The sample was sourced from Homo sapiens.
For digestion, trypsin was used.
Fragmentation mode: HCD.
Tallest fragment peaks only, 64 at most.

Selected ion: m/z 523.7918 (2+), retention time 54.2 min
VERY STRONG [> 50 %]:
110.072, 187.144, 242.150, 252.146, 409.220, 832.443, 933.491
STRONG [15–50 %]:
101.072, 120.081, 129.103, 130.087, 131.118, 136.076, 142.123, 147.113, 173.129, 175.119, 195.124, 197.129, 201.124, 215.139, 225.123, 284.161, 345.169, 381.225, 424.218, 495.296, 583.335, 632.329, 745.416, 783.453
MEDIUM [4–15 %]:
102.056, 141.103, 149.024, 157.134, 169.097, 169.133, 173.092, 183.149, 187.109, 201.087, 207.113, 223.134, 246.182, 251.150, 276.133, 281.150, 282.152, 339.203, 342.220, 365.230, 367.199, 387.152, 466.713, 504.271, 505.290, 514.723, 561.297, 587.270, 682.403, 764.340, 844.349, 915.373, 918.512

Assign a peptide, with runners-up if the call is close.
ITSLQEEVK (0.99)

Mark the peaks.
101.072 = Imm-Q; 102.056 = Imm-E; 129.103 = y1-18; 130.087 = y1-17; 147.113 = y1; 187.144 = a2; 197.129 = b2-18; 215.139 = b2; 246.182 = y2; 284.161 = b3-18; 387.152 = int QEE; 504.271 = y4; 632.329 = y5; 745.416 = y6; 832.443 = y7; 933.491 = y8

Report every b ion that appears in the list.
b2.

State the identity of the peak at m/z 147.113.
mz=147.113; ion=y1; description=the last residue (K), charge 1+